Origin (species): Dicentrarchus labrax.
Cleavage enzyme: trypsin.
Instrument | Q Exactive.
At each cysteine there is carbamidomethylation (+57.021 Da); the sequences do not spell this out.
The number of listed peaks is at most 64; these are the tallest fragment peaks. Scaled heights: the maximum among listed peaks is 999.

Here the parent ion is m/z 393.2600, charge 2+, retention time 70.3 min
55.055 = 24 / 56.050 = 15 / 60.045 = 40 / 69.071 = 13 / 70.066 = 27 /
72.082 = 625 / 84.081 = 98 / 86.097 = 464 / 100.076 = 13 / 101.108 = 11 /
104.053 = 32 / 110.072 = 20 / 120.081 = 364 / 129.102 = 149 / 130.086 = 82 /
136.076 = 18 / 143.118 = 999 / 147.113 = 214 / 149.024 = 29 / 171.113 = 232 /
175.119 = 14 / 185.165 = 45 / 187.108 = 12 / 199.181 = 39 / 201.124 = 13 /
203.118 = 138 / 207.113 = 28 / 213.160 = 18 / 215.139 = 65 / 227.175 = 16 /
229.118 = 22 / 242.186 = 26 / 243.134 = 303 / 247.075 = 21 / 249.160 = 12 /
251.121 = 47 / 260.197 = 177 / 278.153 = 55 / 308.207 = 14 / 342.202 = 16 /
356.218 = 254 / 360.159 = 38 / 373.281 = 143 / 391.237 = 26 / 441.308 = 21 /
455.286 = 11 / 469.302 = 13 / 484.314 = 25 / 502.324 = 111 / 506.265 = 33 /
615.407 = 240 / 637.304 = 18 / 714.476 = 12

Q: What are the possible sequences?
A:
1) AVIELLK: very high, 98%

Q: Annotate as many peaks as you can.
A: a2 at 143.118, imm V at 72.082, imm L/I at 86.097, int(IE) at 243.134, int(IEL) at 356.218, y5 at 615.407, b2 at 171.113, y1 at 147.113, y2 at 260.197, y1-18 at 129.102, y3 at 373.281, y4 at 502.324, imm K-17 at 84.081, y1-17 at 130.086, int(IE-28) at 215.139, int(VI-28) at 185.165, int(LL-28) at 199.181, y2-18 at 242.186, y4-18 at 484.314, int(VI) at 213.160, int(LL) at 227.175, int(VIE) at 342.202, y5^2 at 308.207, int(IELL) at 469.302, y6 at 714.476, int(VIEL) at 455.286, imm K at 101.108

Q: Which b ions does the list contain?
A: b2.

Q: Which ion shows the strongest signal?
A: Peak at m/z 143.118, assigned a2: the first 2 residues (AV), charge 1+, minus CO.

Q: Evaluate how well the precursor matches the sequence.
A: Compared with the calculated m/z (393.2602), the error amounts to -0.5 ppm.